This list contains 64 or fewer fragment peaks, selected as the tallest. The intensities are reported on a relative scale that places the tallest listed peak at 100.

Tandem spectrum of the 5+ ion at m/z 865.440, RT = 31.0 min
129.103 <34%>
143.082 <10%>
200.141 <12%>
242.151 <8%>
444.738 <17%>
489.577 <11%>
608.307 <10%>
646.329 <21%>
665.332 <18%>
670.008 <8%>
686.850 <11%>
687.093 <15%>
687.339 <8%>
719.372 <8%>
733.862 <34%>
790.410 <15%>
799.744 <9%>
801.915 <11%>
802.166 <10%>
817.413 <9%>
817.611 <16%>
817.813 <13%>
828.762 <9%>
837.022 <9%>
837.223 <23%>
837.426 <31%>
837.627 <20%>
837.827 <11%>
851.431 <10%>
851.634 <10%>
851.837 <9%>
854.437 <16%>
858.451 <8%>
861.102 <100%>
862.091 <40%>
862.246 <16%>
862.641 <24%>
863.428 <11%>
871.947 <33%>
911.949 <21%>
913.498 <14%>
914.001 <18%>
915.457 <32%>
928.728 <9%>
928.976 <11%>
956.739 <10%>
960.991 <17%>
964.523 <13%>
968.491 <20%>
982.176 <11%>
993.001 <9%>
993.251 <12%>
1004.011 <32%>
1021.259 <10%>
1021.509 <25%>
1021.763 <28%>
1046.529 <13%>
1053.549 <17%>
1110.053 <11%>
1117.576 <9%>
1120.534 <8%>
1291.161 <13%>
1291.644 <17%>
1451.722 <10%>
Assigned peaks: 143.082 -> b2, 200.141 -> internal AK, 242.151 -> b3, 444.738 -> y8^2, 489.577 -> y13^3, 608.307 -> y11^2, 665.332 -> y12^2, 733.862 -> y13^2, 790.410 -> b14^2, 799.744 -> y21^3, 837.022 -> y36^5, 837.223 -> y36^5+i, 837.426 -> y36^5+2i, 837.627 -> y36^5+3i, 854.437 -> y15^2, 861.102 -> y23^3, 863.428 -> b15-NH3^2, 871.947 -> b15^2, 911.949 -> y16^2, 915.457 -> b24^3, 968.491 -> y17^2, 1004.011 -> y18^2, 1053.549 -> y19^2, 1117.576 -> y20^2, 1120.534 -> b10, 1291.161 -> y23^2, 1451.722 -> b13
Top hit: AAVNEQTYKDFLAKYPSYQVALDQLHNTPENRVTEGGR (confidence 0.99)
PTMs: none
Explained intensity: 51%
Cleavages seen: 18 of 37
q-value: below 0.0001
From protein: Bacterial extracellular solute-binding protein (DEACI_1310, A0A8S0XVX2)
Order not fixed by the main ion series: N4-D10, F11-A13, P16-S17, T28-E30, N31-R38

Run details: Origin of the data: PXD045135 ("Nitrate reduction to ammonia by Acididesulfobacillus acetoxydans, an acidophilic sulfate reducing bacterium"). Sample species: Acididesulfobacillus acetoxydans. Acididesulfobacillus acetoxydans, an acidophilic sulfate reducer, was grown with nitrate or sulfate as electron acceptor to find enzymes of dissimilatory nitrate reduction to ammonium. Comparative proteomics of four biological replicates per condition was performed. The proteins underwent trypsin digestion. Acquisition: HCD on Orbitrap Exploris 480.